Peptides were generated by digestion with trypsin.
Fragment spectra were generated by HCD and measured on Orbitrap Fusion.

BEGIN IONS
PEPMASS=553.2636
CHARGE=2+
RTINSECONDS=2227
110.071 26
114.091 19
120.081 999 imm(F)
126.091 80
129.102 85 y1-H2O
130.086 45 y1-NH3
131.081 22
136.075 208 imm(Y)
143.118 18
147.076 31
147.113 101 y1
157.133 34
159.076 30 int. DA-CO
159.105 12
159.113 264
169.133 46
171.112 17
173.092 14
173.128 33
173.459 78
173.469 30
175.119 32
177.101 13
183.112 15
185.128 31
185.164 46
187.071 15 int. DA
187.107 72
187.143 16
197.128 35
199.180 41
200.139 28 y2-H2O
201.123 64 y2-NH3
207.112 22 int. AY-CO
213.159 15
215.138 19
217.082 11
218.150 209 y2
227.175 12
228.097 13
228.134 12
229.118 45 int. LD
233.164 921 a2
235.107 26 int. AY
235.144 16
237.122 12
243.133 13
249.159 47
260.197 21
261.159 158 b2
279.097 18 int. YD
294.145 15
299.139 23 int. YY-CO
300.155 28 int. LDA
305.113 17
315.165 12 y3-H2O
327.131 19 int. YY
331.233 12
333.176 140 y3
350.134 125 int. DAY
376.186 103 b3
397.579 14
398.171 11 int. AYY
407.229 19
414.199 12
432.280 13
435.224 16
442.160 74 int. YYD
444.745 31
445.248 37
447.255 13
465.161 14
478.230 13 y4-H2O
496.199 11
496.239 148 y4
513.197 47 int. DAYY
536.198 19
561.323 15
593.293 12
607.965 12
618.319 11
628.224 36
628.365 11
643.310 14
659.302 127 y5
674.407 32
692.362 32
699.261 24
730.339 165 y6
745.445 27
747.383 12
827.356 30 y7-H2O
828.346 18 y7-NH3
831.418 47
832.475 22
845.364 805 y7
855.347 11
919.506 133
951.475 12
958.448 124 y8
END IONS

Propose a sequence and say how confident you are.
FLDAYYDAK, 0.99

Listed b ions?
b2 and b3.

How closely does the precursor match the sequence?
By calculation the m/z is 553.2637, which means an error of -0.1 ppm.